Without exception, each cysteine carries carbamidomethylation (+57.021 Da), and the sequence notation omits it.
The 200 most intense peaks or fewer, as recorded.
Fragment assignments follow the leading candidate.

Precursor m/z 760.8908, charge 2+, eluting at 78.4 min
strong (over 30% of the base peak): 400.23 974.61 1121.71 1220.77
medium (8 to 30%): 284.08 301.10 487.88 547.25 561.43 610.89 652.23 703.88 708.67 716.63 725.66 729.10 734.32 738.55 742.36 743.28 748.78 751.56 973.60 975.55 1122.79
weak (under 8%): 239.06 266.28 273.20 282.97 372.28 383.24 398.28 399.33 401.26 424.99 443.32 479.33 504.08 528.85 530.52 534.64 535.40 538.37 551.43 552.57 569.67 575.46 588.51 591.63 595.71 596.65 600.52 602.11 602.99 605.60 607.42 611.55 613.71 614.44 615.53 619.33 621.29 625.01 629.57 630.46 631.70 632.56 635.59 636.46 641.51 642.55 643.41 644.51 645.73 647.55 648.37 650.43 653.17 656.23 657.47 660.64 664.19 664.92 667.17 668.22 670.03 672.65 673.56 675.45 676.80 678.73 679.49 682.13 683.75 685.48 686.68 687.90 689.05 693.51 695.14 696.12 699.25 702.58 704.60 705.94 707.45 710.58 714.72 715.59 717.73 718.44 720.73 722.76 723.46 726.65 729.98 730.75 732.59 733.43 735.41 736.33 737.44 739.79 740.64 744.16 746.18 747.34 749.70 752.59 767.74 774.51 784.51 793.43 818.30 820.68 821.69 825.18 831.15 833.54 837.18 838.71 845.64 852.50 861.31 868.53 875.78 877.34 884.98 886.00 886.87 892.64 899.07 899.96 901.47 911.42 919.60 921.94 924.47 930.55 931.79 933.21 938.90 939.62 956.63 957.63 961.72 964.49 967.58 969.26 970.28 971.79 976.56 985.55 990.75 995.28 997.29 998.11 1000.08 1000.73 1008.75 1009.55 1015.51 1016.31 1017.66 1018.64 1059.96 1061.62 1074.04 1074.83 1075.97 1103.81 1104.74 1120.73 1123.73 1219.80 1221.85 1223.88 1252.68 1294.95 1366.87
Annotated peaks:
m/z 636.46: y5
m/z 974.61: y8
m/z 487.88: y8 2+
m/z 1121.71: y9
m/z 561.43: y9 2+
m/z 1220.77: y10
m/z 610.89: y10 2+
m/z 703.88: y11 2+
m/z 301.10: b2
m/z 400.23: b3
m/z 547.25: b4
m/z 1252.68: b10
m/z 284.08: b2-NH3
m/z 383.24: b3-NH3
m/z 868.53: b7-NH3
m/z 273.20: a2
m/z 372.28: a3
m/z 401.26: b3 13C
m/z 975.55: y8 13C
m/z 1122.79: y9 13C
m/z 1221.85: y10 13C
Candidate: NWVFPIQTHENK[Label:13C(6)15N(2)] (very strong, 99%)
PTMs: a heavy SILAC label on K12; Precursor mass error: +0.5 ppm; Matched intensity: 40%; Cleavages seen: 6 of 11; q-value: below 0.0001; Measured neutral mass: 1519.767 Da; Residues whose order the peaks leave open: P5-Q7, T8-E10, N11-K12

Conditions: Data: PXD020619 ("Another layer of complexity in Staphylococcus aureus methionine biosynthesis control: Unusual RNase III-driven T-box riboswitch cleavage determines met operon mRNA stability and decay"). organism=Staphylococcus aureus subsp. aureus str. Newman. The proteins were cleaved with trypsin. The experiment used CID for fragmentation. Fragment m/z values are accurate only to about 0.5.